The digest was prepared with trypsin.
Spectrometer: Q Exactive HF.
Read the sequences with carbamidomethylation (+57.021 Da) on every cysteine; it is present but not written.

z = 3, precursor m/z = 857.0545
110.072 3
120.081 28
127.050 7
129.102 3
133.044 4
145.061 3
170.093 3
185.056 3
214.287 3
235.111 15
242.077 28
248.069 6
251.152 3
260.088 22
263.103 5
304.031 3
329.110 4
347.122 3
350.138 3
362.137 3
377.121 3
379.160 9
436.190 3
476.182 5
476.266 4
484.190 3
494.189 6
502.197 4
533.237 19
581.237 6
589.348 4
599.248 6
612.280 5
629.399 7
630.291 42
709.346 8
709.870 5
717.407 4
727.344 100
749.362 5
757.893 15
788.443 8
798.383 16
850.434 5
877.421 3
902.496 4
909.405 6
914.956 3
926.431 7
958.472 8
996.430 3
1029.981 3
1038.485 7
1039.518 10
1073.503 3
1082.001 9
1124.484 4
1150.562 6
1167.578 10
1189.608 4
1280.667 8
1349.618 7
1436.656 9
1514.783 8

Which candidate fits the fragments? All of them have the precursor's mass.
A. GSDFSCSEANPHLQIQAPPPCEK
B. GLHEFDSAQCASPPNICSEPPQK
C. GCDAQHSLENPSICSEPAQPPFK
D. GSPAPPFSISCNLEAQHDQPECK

A
Tally of matched b and y ions: 19 for A, 1 for B, 0 for C and 3 for D.

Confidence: very strong
Assignments:
- 436.190: y(3)
- 533.237: y(4)
- 630.291: y(5)
- 727.344: y(6)
- 798.383: y(7)
- 926.431: y(8)
- 1039.518: y(9)
- 1167.578: y(10)
- 1280.667: y(11)
- 1514.783: y(13)
- 757.893: y(13)^2
- 850.434: y(15)^2
- 914.956: y(16)^2
- 958.472: y(17)^2
- 1038.485: y(18)^2
- 1082.001: y(19)^2
- 145.061: b(2)
- 260.088: b(3)
- 494.189: b(5)
- 129.102: y(1)-18
- 612.280: y(5)-18
- 909.405: y(8)-17
- 1150.562: y(10)-17
- 1029.981: y(18)-17^2
- 127.050: b(2)-18
- 242.077: b(3)-18
- 476.182: b(5)-18
- 248.069: internal SC
- 251.152: internal HL
- 263.103: internal DF
- 350.138: internal SDF
- 581.237: internal PPPCE
- 589.348: internal PHLQI
- 717.407: internal PHLQIQ
- 110.072: imm(H)
- 120.081: imm(F)
- 133.044: imm(C(cam))